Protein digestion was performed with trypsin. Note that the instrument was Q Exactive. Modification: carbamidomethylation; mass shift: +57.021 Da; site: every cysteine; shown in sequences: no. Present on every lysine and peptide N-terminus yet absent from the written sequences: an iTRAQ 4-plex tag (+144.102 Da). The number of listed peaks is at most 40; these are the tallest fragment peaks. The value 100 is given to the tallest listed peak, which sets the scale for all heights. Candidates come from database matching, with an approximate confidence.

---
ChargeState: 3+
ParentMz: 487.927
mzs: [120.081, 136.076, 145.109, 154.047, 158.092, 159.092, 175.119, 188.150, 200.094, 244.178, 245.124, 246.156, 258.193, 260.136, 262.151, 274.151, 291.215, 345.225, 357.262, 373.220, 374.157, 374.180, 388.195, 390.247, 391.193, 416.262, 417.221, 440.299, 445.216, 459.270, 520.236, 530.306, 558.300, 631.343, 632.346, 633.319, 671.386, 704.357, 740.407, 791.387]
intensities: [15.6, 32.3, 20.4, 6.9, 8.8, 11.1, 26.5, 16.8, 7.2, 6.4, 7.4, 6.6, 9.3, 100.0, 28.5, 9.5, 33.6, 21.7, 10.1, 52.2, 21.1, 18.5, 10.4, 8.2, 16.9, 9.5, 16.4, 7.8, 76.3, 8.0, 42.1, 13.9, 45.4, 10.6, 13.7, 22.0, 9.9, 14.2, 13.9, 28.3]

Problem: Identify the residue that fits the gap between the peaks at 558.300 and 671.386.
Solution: The two peaks differ by 113.086; this matches leucine or isoleucine (L/I), residue mass 113.084.

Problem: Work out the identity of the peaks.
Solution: {"175.119": "y1", "262.151": "y2", "391.193": "y3", "520.236": "y4", "633.319": "y5", "704.357": "y6", "791.387": "y7", "260.136": "b1", "374.180": "b2", "445.216": "b3", "558.300": "b4", "671.386": "b5", "158.092": "y1-17", "245.124": "y2-17", "740.407": "b6-18", "417.221": "a3", "530.306": "a4", "145.109": "tag ion"}

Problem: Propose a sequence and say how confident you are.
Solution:
- DNALLSAIEESR [99%]

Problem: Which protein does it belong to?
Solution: Nuclear pore complex protein Nup93 (Nup93, Q8BJ71), residues 107 to 118.

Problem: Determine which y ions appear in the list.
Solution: y1, y2, y3, y4, y5, y6 and y7.

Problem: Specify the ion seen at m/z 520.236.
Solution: That peak, m/z 520.236, is y4: the last 4 residues (EESR), charge 1+.

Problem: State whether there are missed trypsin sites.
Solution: The peptide contains none.